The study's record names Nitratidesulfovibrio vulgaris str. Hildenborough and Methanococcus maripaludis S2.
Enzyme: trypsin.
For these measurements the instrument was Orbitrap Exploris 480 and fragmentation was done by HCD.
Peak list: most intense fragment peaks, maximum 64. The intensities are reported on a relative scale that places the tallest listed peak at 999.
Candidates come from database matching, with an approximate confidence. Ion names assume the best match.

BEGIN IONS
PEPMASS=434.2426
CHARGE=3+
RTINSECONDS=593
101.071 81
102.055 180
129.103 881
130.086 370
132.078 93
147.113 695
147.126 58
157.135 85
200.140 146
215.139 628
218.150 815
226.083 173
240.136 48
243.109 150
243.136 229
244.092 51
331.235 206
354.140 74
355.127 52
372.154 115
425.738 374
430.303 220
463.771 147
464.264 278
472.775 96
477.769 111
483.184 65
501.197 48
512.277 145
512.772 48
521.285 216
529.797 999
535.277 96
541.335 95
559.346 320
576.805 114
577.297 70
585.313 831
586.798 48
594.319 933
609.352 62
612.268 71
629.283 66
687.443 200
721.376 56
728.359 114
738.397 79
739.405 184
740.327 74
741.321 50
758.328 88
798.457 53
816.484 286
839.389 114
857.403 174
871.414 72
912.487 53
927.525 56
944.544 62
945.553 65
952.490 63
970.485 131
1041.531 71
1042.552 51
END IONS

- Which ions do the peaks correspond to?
  y1 +K at 147.113 | y2 +A at 218.150 | y3 +I at 331.235 | y4 +V at 430.303 | y5 +E at 559.346 | y6 +K at 687.443 | y7 +E at 816.484 | y8 +Q at 944.544 | y8++ at 472.775 | y9++ +N at 529.797 | y10++ +E at 594.319 | b2 +LE at 243.136 | b7 at 871.414 | b8 +V at 970.485 | y1-H2O at 129.103 | y1-NH3 at 130.086 | y2-H2O at 200.140 | y5-H2O at 541.335 | y8-NH3 at 927.525 | y8-H2O++ at 463.771 | y8-NH3++ at 464.264 | y9-NH3++ at 521.285 | y10-H2O++ at 585.313 | a2 at 215.139 | internal-EN-H2O at 226.083 | internal-NQ at 243.109 | internal-EN at 244.092 | internal-ENQ-H2O at 354.140 | internal-ENQ at 372.154 | internal-ENQE at 501.197 | Imm-Q at 101.071 | Imm-E at 102.055 | y8 iso1 at 945.553

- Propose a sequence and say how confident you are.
  1. LENQEKEVIAK | 0.99